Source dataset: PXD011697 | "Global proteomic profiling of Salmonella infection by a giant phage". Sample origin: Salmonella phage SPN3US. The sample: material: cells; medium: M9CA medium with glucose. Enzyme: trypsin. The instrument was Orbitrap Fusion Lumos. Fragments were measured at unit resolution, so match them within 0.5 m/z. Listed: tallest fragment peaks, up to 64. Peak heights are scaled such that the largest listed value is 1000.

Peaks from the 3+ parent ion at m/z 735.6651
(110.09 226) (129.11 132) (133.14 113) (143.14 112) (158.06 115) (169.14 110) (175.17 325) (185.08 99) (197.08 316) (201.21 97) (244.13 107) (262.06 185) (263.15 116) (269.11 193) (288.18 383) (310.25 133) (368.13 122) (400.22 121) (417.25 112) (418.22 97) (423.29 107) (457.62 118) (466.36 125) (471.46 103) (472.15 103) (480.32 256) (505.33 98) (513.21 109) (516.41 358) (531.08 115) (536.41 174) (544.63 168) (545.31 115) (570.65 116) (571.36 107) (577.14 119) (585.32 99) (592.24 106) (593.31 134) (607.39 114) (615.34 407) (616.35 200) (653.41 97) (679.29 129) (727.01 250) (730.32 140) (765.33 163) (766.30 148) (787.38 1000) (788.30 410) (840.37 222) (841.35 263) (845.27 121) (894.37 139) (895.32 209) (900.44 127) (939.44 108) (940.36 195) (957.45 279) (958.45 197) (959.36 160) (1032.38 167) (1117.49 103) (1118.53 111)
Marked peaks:
ion	m/z
H immonium	110.09
y1-NH3+	158.06
y1+	175.17
b2+	269.11
y2+	288.18
b3+	368.13
y3-NH3+	400.22
y3+	417.25
b7++	423.29
b8++	480.32
b4+	505.33
y4+	516.41
b9++	544.63
y5+	615.34
y5+ iso1	616.35
b11++	653.41
y6+	730.32
y7+	787.38
y7+ iso1	788.30
b7+ or b15++	845.27
b16++	895.32
y8+	900.44
y9+	957.45
y9+ iso1	958.45
y10+	1117.49
Likeliest peptide: MHVHD(-18.01)ENNEC(+57.02)GIGDVVEIR (prob. 70%); or MHVHDE(-18.01)NNEC(+57.02)GIGDVVEIR (prob. 20%); or something else (prob. 10%)
Neutral mass: 2203.973 Da